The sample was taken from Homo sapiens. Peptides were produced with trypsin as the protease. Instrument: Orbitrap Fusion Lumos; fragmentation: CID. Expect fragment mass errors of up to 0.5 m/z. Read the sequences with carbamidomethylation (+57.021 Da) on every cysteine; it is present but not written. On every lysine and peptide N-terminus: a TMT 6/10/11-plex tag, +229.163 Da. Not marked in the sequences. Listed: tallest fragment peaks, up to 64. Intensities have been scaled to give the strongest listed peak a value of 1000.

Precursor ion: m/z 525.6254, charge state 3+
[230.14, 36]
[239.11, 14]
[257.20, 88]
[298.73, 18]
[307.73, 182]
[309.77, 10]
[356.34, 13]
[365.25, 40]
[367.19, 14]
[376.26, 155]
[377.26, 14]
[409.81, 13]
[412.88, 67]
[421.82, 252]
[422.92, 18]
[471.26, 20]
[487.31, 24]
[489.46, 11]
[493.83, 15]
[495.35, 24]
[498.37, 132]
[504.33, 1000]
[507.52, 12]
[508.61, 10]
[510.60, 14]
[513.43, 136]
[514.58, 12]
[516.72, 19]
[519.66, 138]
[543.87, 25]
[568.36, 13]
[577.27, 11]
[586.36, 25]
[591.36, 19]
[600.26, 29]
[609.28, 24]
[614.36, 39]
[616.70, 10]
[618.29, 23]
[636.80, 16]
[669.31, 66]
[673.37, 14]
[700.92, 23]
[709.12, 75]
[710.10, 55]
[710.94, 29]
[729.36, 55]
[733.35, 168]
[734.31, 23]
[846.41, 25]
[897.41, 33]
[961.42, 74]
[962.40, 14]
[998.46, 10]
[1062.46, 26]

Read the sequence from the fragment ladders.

For the precursor at m/z 525.6254 in charge state 3+, the neutral mass is 1573.854 Da.

y series | from C-terminus | start H2O + H+ (19.018):
y1 376.26: +357.24 = K(+229.16)
y2 513.43: +137.17 = H
y3 614.36: +100.93 = T
y4 729.36: +115.00 = D
From: last y ion; to: whole peptide (MH+); difference: 845.50 = a gap, left open

b ions, from the N-terminus, starting at a proton (1.007):
b 618.29: +617.28 = a gap, left open
b 733.35: +115.06 = D
b 846.41: +113.06 = L/I
b 961.42: +115.01 = D
b 1062.46: +101.04 = T
Between the last b ion and the whole peptide (MH+ - H2O): 494.39 = a gap consistent with H + K(+229.16)

Together the steps give (617.28 Da)DLDTHK, with each open stretch written as its mass. I and L are not distinguished.

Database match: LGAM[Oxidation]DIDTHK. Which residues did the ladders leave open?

Gap 617.28 -> [TMT6plex]-LGAM[Oxidation] (617.341)
Whole peptide: calculated 1573.854 Da, measured 1573.854.

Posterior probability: 99%
Interpreted peaks: y(2)^2 257.20; y(3)^2 307.73; y(4)^2 365.25; y(1) 376.26; y(1) isotope 377.26; y(5)-H2O^2 412.88; y(5)^2 421.82; y(2)-H2O 495.35; y(2) 513.43; y(2) isotope 514.58; parent-H2O^3 519.66; y(7)-H2O^2 543.87; y(3) 614.36; b(4) 618.29; y(4) 729.36; b(5) 733.35; b(5) isotope 734.31; b(6) 846.41; b(7) 961.42; b(7) isotope 962.40; b(8) 1062.46